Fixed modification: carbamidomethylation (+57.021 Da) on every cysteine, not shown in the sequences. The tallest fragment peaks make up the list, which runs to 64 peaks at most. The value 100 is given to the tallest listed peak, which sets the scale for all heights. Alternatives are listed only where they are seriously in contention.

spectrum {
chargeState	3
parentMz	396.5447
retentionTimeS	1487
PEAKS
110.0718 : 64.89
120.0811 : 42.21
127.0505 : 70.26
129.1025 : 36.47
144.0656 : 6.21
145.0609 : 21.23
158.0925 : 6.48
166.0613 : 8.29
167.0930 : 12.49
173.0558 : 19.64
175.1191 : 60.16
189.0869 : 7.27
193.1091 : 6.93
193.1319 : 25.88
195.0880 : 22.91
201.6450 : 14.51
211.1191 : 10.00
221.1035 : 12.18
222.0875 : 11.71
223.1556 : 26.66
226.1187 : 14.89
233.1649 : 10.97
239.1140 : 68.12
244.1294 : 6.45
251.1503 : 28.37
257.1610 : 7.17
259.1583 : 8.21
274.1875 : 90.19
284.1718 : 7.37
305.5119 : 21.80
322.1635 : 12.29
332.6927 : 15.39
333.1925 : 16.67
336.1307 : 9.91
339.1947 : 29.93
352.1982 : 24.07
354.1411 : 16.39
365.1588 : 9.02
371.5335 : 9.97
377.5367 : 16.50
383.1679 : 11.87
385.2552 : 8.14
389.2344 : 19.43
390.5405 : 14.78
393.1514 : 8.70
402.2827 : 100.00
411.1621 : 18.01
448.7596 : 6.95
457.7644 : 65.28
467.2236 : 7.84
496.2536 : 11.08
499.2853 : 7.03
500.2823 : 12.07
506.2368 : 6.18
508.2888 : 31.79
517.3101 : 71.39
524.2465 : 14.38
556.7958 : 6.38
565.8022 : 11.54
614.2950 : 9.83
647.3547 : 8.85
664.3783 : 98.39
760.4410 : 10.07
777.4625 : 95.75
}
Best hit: GDTHLFDKVR 99%
Modifications: none
Monoisotopic mass: 1186.6095 Da
Cleavages seen: 9 of 9
Protein: Phosphatidylinositol-3,5-bisphosphate 3-phosphatase MTMR14 (MTMR14, Q8NCE2)
Location: 187-196
Organism: Homo sapiens
Precursor neutral mass: 1186.612 Da
Peak labels: 402.28: y3+, 664.38: y5+, 777.46: y6+, 274.19: y2+, 517.31: y4+, 239.11: int. TH, 457.76: y7++, 110.07: imm H, 175.12: y1+, 120.08: imm F, 508.29: y8++, 339.19: y8+++, 251.15: int. HL, 223.16: int. HL-CO, 193.13: y3-NH3++, 352.20: int. THL, 305.51: y7+++, 145.06: a2+, 173.06: b2+, 389.23: y6++, 411.16: b4+, 377.54: y9+++, 354.14: int. DTH, 332.69: y5++, 390.54: precursor-H2O+++, 201.65: y3++, 524.25: b5+, 221.10: int. TH-H2O, 500.28: y4-NH3+, 383.17: a4+, 565.80: y9++, 496.25: a5+, 760.44: y6-NH3+, 211.12: int. TH-CO, 336.13: int. DTH-H2O, 647.35: y5-NH3+, 393.15: b4-H2O+, 259.16: y4++, 385.26: y3-NH3+, 467.22: int. DTHL, 257.16: y2-NH3+, 499.29: y8-H2O++, 448.76: y7-H2O++, 158.09: y1-NH3+, 244.13: int. DK, 556.80: y9-H2O++, 506.24: b5-H2O+

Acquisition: In terms of species, the sample is from Homo sapiens. Fragmentation method: HCD.